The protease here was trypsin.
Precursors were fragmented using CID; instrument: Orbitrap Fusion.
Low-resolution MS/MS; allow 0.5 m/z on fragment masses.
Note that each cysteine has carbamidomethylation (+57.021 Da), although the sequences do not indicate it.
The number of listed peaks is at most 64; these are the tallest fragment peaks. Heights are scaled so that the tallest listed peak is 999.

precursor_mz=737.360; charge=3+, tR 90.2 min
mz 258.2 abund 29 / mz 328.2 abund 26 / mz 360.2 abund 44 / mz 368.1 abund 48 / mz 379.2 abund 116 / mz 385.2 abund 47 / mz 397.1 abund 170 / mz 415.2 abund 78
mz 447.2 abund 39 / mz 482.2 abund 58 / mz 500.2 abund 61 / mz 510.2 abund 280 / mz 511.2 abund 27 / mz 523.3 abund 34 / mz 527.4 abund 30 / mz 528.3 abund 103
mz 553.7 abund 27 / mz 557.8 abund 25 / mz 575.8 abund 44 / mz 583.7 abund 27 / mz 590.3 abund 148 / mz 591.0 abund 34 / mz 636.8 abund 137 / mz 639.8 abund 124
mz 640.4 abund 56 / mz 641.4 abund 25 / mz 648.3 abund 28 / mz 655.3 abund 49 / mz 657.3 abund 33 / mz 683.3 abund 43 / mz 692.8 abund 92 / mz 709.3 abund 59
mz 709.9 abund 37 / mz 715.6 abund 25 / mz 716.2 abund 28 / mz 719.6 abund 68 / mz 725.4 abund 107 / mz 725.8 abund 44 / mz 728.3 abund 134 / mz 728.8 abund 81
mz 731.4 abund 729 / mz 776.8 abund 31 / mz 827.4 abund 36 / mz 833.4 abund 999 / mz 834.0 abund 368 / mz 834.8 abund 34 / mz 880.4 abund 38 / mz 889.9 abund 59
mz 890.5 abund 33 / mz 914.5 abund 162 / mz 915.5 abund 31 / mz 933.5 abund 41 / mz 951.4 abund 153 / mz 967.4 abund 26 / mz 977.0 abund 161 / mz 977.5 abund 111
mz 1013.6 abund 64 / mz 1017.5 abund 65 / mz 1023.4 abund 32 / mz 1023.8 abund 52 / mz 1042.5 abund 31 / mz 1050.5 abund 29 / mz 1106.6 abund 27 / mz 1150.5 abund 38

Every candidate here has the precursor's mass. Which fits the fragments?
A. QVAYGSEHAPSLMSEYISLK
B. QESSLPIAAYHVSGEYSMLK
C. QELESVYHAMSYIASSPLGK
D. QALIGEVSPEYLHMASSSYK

Select B (QESSLPIAAYHVSGEYSMLK).

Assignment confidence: very high
Fragment ions: 258.2 -> b2; 328.2 -> b3-NH3; 415.2 -> b4-NH3; 528.3 -> b5-NH3; 575.8 -> y10 2+; 590.3 -> b11-H2O 2+; 639.8 -> b12-H2O 2+; 657.3 -> y11 2+; 692.8 -> y12 2+ or b13 2+; 728.3 -> y13 2+; 731.4 -> parent-H2O 3+; 827.4 -> y7; 833.4 -> y15 2+; 880.4 -> b9-NH3; 914.5 -> y8; 915.5 -> y8 iso1; 933.5 -> y17 2+; 977.0 -> y18 2+; 1013.6 -> y9; 1042.5 -> b10-H2O; 1150.5 -> y10